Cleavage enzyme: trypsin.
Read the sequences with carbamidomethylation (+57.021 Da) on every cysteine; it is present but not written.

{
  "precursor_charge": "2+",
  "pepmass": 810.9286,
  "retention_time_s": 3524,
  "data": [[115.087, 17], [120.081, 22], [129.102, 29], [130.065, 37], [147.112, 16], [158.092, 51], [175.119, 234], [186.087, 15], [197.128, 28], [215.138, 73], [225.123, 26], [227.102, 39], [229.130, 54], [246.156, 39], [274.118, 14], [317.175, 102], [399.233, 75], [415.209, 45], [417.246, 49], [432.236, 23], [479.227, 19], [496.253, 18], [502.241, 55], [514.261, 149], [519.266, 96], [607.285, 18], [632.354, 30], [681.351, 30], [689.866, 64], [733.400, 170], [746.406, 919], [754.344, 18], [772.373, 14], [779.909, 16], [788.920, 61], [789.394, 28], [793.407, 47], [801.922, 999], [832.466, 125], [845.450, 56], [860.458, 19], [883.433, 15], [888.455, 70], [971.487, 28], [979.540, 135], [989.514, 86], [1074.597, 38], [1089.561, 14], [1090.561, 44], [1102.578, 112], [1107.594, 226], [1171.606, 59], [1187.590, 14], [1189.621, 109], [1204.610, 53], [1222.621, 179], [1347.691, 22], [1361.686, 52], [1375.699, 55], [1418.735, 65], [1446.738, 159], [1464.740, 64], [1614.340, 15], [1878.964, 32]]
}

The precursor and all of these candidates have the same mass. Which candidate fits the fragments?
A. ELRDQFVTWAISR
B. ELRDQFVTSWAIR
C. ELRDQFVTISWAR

(C)

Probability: 0.99
Peak labels:
m/z 120.081: imm(F)
m/z 158.092: y1-NH3
m/z 175.119: y1
m/z 215.138: a2
m/z 225.123: b2-H2O
m/z 229.130: y2-NH3
m/z 246.156: y2
m/z 274.118: internal SW
m/z 399.233: b3
m/z 415.209: y3-NH3
m/z 432.236: y3
m/z 496.253: b4-H2O
m/z 502.241: y4-NH3
m/z 514.261: b4
m/z 519.266: y4
m/z 632.354: y5
m/z 681.351: y11-NH3(2+)
m/z 689.866: y11(2+)
m/z 733.400: y6
m/z 746.406: y12(2+)
m/z 789.394: b6
m/z 801.922: p-H2O(2+)
m/z 832.466: y7
m/z 860.458: a7
m/z 888.455: b7
m/z 971.487: b8-H2O
m/z 979.540: y8
m/z 989.514: b8
m/z 1090.561: y9-NH3
m/z 1107.594: y9
m/z 1171.606: b10-H2O
m/z 1189.621: b10
m/z 1204.610: y10-H2O
m/z 1222.621: y10
m/z 1361.686: y11-NH3
m/z 1375.699: b11
m/z 1418.735: a12
m/z 1446.738: b12